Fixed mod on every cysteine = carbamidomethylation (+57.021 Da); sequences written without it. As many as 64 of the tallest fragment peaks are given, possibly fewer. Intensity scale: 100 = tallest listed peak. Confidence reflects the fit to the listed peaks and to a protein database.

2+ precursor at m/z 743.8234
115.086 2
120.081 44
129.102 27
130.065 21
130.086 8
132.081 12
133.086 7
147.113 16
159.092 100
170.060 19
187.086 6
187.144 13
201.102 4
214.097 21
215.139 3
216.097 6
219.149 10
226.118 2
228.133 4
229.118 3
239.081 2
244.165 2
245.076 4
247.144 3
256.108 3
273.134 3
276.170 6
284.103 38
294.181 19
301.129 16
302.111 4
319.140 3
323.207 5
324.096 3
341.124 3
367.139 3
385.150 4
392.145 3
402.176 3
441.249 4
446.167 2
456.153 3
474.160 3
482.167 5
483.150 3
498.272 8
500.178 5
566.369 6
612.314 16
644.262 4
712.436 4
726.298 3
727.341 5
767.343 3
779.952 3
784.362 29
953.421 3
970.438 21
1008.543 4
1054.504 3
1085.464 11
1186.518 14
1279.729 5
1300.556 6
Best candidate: WNTDWGDNGFFK
Conf.: firm
PTMs: none; Chemical formula: C70H87N17O20; Calculated monoisotopic mass: 1485.6313 Da; Error: +0.6 ppm; Matched intensity: 67%; Source protein: Cathepsin B (CTSB, P07858); Position in protein: 300-311; Species: Homo sapiens; Neutral mass: 1485.632 Da; Order not shown by the fragments: none
Peaks accounted for:
- imm F, 120.081
- y1-H2O, 129.102
- y1-NH3, 130.086
- y1, 147.113
- imm W, 159.092
- internal-NT, 216.097
- a2, 273.134
- y2-H2O, 276.170
- b2-NH3, 284.103
- y2, 294.181
- b2, 301.129
- internal-DW, 302.111
- internal-NGF, 319.140
- b3-NH3, 385.150
- b3, 402.176
- y3, 441.249
- internal-DWGD, 474.160
- y4, 498.272
- b4-NH3, 500.178
- y5, 612.314
- y6, 727.341
- y7, 784.362
- y8-NH3, 953.421
- y8, 970.438
- y9, 1085.464
- y10, 1186.518
- y11, 1300.556

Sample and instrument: The biological source of the sample is Homo sapiens. Urine ultrafiltration separating proteins (retentate, digested) from endogenous peptides (filtrate); each fractionated into pooled fractions (3-5, 6, 7-9); LC-MS/MS on Q Exactive, duplicate injections. Recorded for this sample: material: urine; clinical group: healthy; extract: protein fraction (ultrafiltration retentate, digested); fraction: fraction 6; method: LC-MS/MS, Q Exactive. Peptide fragmentation: HCD.